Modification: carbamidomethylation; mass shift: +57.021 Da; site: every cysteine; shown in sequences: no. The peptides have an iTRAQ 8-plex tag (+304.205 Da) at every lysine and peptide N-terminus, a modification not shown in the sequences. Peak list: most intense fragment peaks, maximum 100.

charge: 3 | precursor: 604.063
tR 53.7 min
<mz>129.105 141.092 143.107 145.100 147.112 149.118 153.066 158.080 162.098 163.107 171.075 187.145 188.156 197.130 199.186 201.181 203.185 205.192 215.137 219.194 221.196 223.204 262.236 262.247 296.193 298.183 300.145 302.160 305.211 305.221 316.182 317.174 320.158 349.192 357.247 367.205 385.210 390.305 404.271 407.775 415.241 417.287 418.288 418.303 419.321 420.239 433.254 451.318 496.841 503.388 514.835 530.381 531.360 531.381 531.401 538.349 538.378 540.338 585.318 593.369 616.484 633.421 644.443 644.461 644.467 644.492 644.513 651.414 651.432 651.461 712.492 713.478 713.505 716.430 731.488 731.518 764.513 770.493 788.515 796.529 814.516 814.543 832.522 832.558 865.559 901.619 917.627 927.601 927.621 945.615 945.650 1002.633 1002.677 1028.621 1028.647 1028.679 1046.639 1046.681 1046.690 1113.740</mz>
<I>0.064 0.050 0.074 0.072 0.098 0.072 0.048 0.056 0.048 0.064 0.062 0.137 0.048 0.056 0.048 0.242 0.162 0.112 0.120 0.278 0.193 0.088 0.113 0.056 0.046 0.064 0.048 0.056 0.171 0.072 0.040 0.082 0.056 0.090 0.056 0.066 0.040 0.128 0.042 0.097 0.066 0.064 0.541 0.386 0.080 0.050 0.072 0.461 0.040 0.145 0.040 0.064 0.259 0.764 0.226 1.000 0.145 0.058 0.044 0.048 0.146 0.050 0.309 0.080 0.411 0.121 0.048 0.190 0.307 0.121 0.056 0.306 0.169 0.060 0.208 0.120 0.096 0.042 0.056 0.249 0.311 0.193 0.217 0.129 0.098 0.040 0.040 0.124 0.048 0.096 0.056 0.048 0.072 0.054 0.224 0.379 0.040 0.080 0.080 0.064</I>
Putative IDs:
  LLLSTLTLLSK	99%
Mods: only the fixed ones
Elemental formula: C70[13C]14H152N18[15N]2O22
Calculated mass: 1809.1800 Da
Matched intensity: 40%
Cleavages seen: 10 of 10
From protein: Glucosamine 6-phosphate N-acetyltransferase (GNPNAT1, A0ABI7WRL9)
Location: 325-335
Organism: Felis catus
Neutral mass: 1809.167 Da
Explained peaks: 305.211 = whole tag; 390.305 = a1; 418.303 = b1; 451.318 = y1; 503.388 = a2; 531.381 = b2; 538.349 = y2; 633.421 = y3-18; 644.467 = b3; 651.432 = y3; 713.478 = b4-18; 731.488 = b4; 764.513 = y4; 814.543 = b5-18; 832.558 = b5; 865.559 = y5; 917.627 = a6; 927.621 = b6-18; 945.615 = b6; 1028.679 = b7-18; 1046.681 = b7

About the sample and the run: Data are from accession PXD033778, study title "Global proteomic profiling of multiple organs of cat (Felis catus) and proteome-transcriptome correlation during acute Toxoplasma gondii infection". The specimen is from Felis catus. Sample details: time: 7 days post-infection. Proteolysis was carried out with trypsin. Instrument = TripleTOF 5600.